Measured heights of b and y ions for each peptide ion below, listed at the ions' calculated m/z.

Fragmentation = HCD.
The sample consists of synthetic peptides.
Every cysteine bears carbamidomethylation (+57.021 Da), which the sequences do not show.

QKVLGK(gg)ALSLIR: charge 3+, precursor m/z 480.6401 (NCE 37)
    (175.119,23.0) <y1>
    (257.161,2.0) <b2>
    (288.203,11.0) <y2>
    (356.229,12.0) <b3>
    (401.287,17.0) <y3>
    (457.793,3.0) <y7 2+>
    (469.313,2.0) <b4>
    (486.303,2.0) <y8 2+>
    (488.319,100.0) <y4>
    (526.335,9.0) <b5>
    (601.403,69.0) <y5>
    (633.401,1.0) <b11 2+>
    (656.427,2.0) <y11 2+>
    (672.440,71.0) <y6>
    (914.578,5.0) <y7>
    (971.600,8.0) <y8>
    (1084.684,2.0) <y9>

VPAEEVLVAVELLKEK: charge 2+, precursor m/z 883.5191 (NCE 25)
    (147.113,5.0) <y1>
    (197.128,12.0) <b2>
    (276.155,14.0) <y2>
    (397.208,17.0) <b4>
    (404.250,16.0) <y3>
    (517.334,12.0) <y4>
    (526.251,24.0) <b5>
    (625.319,44.0) <b6>
    (630.419,12.0) <y5>
    (738.403,51.0) <b7>
    (759.461,13.0) <y6>
    (785.459,14.0) <y14 2+>
    (810.466,20.0) <b15 2+>
    (833.985,100.0) <y15 2+>
    (837.472,30.0) <b8>
    (858.529,29.0) <y7>
    (908.509,15.0) <b9>
    (929.567,60.0) <y8>
    (1007.577,4.0) <b10>
    (1028.635,49.0) <y9>
    (1136.620,14.0) <b11>
    (1141.719,38.0) <y10>
    (1240.787,18.0) <y11>
    (1249.704,4.0) <b12>
    (1362.788,5.0) <b13>
    (1369.830,13.0) <y12>
    (1569.910,5.0) <y14>

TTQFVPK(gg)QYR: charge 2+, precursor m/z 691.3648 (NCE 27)
    (175.119,1.0) <y1>
    (203.103,3.0) <b2>
    (331.161,8.0) <b3>
    (338.182,2.0) <y2>
    (403.219,10.0) <y5 2+>
    (452.754,1.0) <y6 2+>
    (466.241,2.0) <y3>
    (478.230,18.0) <b4>
    (577.298,7.0) <b5>
    (590.317,4.0) <y8 2+>
    (640.841,1.0) <y9 2+>
    (708.379,2.0) <y4>
    (805.432,100.0) <y5>
    (904.500,21.0) <y6>
    (1051.568,24.0) <y7>
    (1179.627,8.0) <y8>

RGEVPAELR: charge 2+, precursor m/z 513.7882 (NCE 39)
    (175.119,61.0) <y1>
    (214.130,2.0) <b2>
    (270.150,9.0) <b5 2+>
    (288.203,100.0) <y2>
    (293.171,3.0) <y5 2+>
    (343.172,19.0) <b3>
    (417.246,2.0) <y3>
    (442.241,24.0) <b4>
    (488.283,2.0) <y4>
    (539.294,2.0) <b5>
    (585.336,26.0) <y5>
    (610.331,22.0) <b6>
    (684.404,12.0) <y6>
    (739.373,54.0) <b7>
    (813.446,4.0) <y7>
    (852.457,5.0) <b8>
    (870.468,17.0) <y8>

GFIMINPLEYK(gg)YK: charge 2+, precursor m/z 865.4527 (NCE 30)
    (147.113,3.0) <y1>
    (205.097,19.0) <b2>
    (310.176,5.0) <y2>
    (318.181,82.0) <b3>
    (449.222,34.0) <b4>
    (527.782,7.0) <y7 2+>
    (552.314,13.0) <y3>
    (562.306,9.0) <b5>
    (584.803,3.0) <y8 2+>
    (676.349,2.0) <b6>
    (706.866,3.0) <y10 2+>
    (715.377,18.0) <y4>
    (763.408,2.0) <y11 2+>
    (844.420,11.0) <y5>
    (957.504,6.0) <y6>
    (1054.557,100.0) <y7>
    (1168.600,73.0) <y8>
    (1281.684,30.0) <y9>
    (1412.724,19.0) <y10>

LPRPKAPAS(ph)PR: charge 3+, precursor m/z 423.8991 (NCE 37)
    (175.119,37.0) <y1>
    (272.172,100.0) <y2>
    (304.134,19.0) <y5 2+>
    (332.219,10.0) <b6 2+>
    (367.245,15.0) <b3>
    (439.170,2.0) <y3>
    (510.207,3.0) <y4>
    (592.393,21.0) <b5>
    (607.260,6.0) <y5>
    (663.430,17.0) <b6>

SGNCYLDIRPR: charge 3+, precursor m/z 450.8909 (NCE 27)
    (145.061,16.0) <b2>
    (175.119,2.0) <y1>
    (259.104,4.0) <b3>
    (271.182,100.0) <y4 2+>
    (272.172,4.0) <y2>
    (328.696,10.0) <y5 2+>
    (385.238,24.0) <y6 2+>
    (419.134,2.0) <b4>
    (466.769,41.0) <y7 2+>
    (541.357,12.0) <y4>
    (546.785,71.0) <y8 2+>
    (603.806,50.0) <y9 2+>
    (632.317,29.0) <y10 2+>
    (656.384,2.0) <y5>

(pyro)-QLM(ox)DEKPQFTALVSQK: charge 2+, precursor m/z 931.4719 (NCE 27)
    (147.113,9.0) <y1>
    (275.171,8.0) <y2>
    (362.203,51.0) <y3>
    (372.159,35.0) <b3>
    (461.272,16.0) <y4>
    (487.186,34.0) <b4>
    (558.755,1.0) <b9 2+>
    (559.814,5.0) <y10 2+>
    (574.356,10.0) <y5>
    (609.279,4.0) <b10 2+>
    (616.228,21.0) <b5>
    (623.861,19.0) <y11 2+>
    (644.798,3.0) <b11 2+>
    (645.393,7.0) <y6>
    (688.383,31.0) <y12 2+>
    (701.340,4.0) <b12 2+>
    (744.323,2.0) <b6>
    (745.896,4.0) <y13 2+>
    (746.441,11.0) <y7>
    (750.874,2.0) <b13 2+>
    (794.390,1.0) <b14 2+>
    (819.414,4.0) <y14 2+>
    (841.376,1.0) <b7>
    (858.419,2.0) <b15 2+>
    (893.509,9.0) <y8>
    (969.435,5.0) <b8>
    (1021.568,3.0) <y9>
    (1116.503,4.0) <b9>
    (1118.620,100.0) <y10>
    (1217.551,3.0) <b10>
    (1246.715,9.0) <y11>
    (1288.588,8.0) <b11>
    (1375.758,1.0) <y12>
    (1401.672,8.0) <b12>
    (1490.785,2.0) <y13>
    (1500.740,10.0) <b13>
    (1587.772,2.0) <b14>
    (1715.831,1.0) <b15>

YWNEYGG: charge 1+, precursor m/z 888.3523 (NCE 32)
    (133.061,6.0) <y2>
    (296.124,22.0) <y3>
    (350.150,100.0) <b2>
    (425.167,2.0) <y4>
    (464.193,51.0) <b3>
    (539.210,2.0) <y5>
    (593.235,29.0) <b4>
    (756.299,4.0) <b5>
    (813.320,2.0) <b6>

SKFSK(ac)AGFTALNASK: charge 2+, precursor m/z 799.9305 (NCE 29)
    (147.113,25.0) <y1>
    (216.134,65.0) <b2>
    (234.145,32.0) <y2>
    (305.182,19.0) <y3>
    (363.203,42.0) <b3>
    (419.225,39.0) <y4>
    (450.235,6.0) <b4>
    (532.309,21.0) <y5>
    (534.280,5.0) <b10 2+>
    (575.317,6.0) <y11 2+>
    (603.346,23.0) <y6>
    (620.340,32.0) <b5>
    (683.362,16.0) <b13 2+>
    (691.377,30.0) <b6>
    (692.367,15.0) <y13 2+>
    (704.394,27.0) <y7>
    (748.399,6.0) <b7>
    (756.414,19.0) <y14 2+>
    (851.462,17.0) <y8>
    (895.467,17.0) <b8>
    (908.484,100.0) <y9>
    (979.521,98.0) <y10>
    (1067.552,19.0) <b10>
    (1149.626,29.0) <y11>
    (1180.636,6.0) <b11>
    (1236.658,78.0) <y12>
    (1294.679,4.0) <b12>
    (1365.716,12.0) <b13>
    (1383.727,55.0) <y13>
    (1452.748,4.0) <b14>

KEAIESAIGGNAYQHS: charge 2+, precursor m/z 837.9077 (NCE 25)
    (243.109,75.0) <y2>
    (258.145,13.0) <b2>
    (329.182,19.0) <b3>
    (371.167,20.0) <y3>
    (442.266,30.0) <b4>
    (534.231,17.0) <y4>
    (571.309,33.0) <b5>
    (605.268,9.0) <y5>
    (652.828,2.0) <b13 2+>
    (658.341,13.0) <b6>
    (716.857,5.0) <b14 2+>
    (719.311,7.0) <y6>
    (729.378,44.0) <b7>
    (773.860,6.0) <y15 2+>
    (776.332,25.0) <y7>
    (785.386,78.0) <b15 2+>
    (833.354,100.0) <y8>
    (842.462,75.0) <b8>
    (899.483,13.0) <b9>
    (946.438,42.0) <y9>
    (956.505,4.0) <b10>
    (1017.475,23.0) <y10>
    (1070.548,4.0) <b11>
    (1104.507,41.0) <y11>
    (1141.585,17.0) <b12>
    (1233.549,30.0) <y12>
    (1304.648,13.0) <b13>
    (1346.634,8.0) <y13>
    (1417.671,12.0) <y14>
    (1432.707,18.0) <b14>

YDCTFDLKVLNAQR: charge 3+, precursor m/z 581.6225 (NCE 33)
    (175.119,16.0) <y1>
    (279.098,38.0) <b2>
    (303.178,7.0) <y2>
    (374.215,16.0) <y3>
    (414.756,19.0) <y7 2+>
    (439.128,11.0) <b3>
    (471.298,29.0) <y8 2+>
    (488.258,51.0) <y4>
    (528.812,15.0) <y9 2+>
    (540.176,2.0) <b4>
    (601.342,88.0) <y5>
    (602.346,54.0) <y10 2+>
    (652.870,38.0) <y11 2+>
    (700.410,100.0) <y6>
    (732.885,65.0) <y12 2+>
    (790.398,68.0) <y13 2+>
    (802.271,2.0) <b6>
    (828.505,41.0) <y7>
    (915.355,1.0) <b7>
    (941.589,19.0) <y8>
    (1056.616,19.0) <y9>
    (1203.684,11.0) <y10>
    (1304.732,3.0) <y11>

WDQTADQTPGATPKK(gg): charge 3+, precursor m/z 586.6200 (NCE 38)
    (261.156,21.0) <y1>
    (302.114,9.0) <b2>
    (389.251,15.0) <y2>
    (406.735,26.0) <y7 2+>
    (430.172,10.0) <b3>
    (457.259,2.0) <y8 2+>
    (486.303,100.0) <y3>
    (531.220,10.0) <b4>
    (587.351,15.0) <y4>
    (602.257,6.0) <b5>
    (658.388,14.0) <y5>
    (715.410,31.0) <y6>
    (717.284,9.0) <b6>
    (812.462,55.0) <y7>
    (845.342,3.0) <b7>
    (913.510,2.0) <y8>

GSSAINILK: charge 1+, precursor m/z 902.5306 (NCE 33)
    (147.113,33.3) <y1>
    (232.093,13.8) <b3>
    (260.197,48.3) <y2>
    (303.130,100.0) <b4>
    (373.281,29.9) <y3>
    (416.214,44.8) <b5>
    (487.324,79.3) <y4>
    (530.257,49.4) <b6>
    (600.408,18.4) <y5>
    (643.341,73.6) <b7>
    (671.445,8.0) <y6>
    (758.477,9.2) <y7>